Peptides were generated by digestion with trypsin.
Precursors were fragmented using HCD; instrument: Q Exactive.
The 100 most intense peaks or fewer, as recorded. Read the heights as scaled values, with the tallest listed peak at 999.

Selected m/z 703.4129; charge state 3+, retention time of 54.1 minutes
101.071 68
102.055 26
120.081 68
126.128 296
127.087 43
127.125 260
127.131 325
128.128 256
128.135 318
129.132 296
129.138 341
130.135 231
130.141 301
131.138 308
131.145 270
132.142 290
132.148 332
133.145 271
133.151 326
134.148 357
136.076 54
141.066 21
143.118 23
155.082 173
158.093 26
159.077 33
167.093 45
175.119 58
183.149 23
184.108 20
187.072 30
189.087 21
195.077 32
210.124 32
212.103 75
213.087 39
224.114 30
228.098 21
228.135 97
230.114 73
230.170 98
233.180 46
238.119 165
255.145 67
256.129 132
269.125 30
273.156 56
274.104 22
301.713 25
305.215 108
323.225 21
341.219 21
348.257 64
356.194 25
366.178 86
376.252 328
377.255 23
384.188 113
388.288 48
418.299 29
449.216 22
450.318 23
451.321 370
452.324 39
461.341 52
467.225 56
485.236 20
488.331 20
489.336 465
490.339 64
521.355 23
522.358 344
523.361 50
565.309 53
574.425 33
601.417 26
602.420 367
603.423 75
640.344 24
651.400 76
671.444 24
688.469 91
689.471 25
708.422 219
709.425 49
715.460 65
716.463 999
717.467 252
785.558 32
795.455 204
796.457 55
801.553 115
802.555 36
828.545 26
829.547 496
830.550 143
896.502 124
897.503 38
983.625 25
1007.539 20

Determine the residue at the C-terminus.
Residue: lysine (K).

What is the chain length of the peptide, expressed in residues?
15 residues long.

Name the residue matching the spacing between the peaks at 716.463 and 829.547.
The distance between the peaks is 113.084, which fits the residue mass of leucine or isoleucine (L/I), 113.084.

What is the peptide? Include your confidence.
[TMTpro]-ALLNLPGTQTSGEAK[TMTpro]
Conf.: 0.99
Not ruled out: none found

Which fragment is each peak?
451.321 (y1); 522.358 (y2); 651.400 (y3); 708.422 (y4); 795.455 (y5); 896.502 (y6); 640.344 (y10++); 376.252 (b1); 489.336 (b2); 602.420 (b3); 716.463 (b4); 829.547 (b5); 983.625 (b7); 1007.539 (y7-NH3); 348.257 (a1); 461.341 (a2); 574.425 (a3); 688.469 (a4); 801.553 (a5); 127.087 (internal PG-CO); 141.066 (internal GT-H2O); 155.082 (internal PG); 159.077 (internal GT); 187.072 (internal GE); 189.087 (internal TS); 212.103 (internal TQ-H2O); 228.135 (internal LN); 230.114 (internal TQ); 238.119 (internal PGT-H2O); 256.129 (internal PGT); 274.104 (internal SGE); 341.219 (internal LLN); 384.188 (internal PGTQ); 485.236 (internal PGTQT); 101.071 (Imm-Q); 102.055 (Imm-E); 305.215 (whole tag); 126.128 (reporter); 127.125 (reporter); 127.131 (reporter); 128.128 (reporter); 128.135 (reporter); 129.132 (reporter); 129.138 (reporter); 130.135 (reporter); 130.141 (reporter); 131.138 (reporter); 131.145 (reporter); 132.142 (reporter); 132.148 (reporter); 133.145 (reporter); 133.151 (reporter); 134.148 (reporter); 377.255 (b1 isotope); 452.324 (y1 isotope); 490.339 (b2 isotope); 523.361 (y2 isotope); 603.423 (b3 isotope); 689.471 (a4 isotope); 709.425 (y4 isotope); 717.467 (b4 isotope); 796.457 (y5 isotope); 802.555 (a5 isotope); 830.550 (b5 isotope); 897.503 (y6 isotope)

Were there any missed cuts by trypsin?
It has none.

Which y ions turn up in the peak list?
y1, y2, y3, y4, y5, y6 and y10.

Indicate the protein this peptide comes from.
Target of EGR1 protein 1 (TOE1, Q96GM8), residues 348 to 362.

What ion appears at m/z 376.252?
The ion observed at m/z 376.252 is b1. It represents the first residue (A), charge 1+.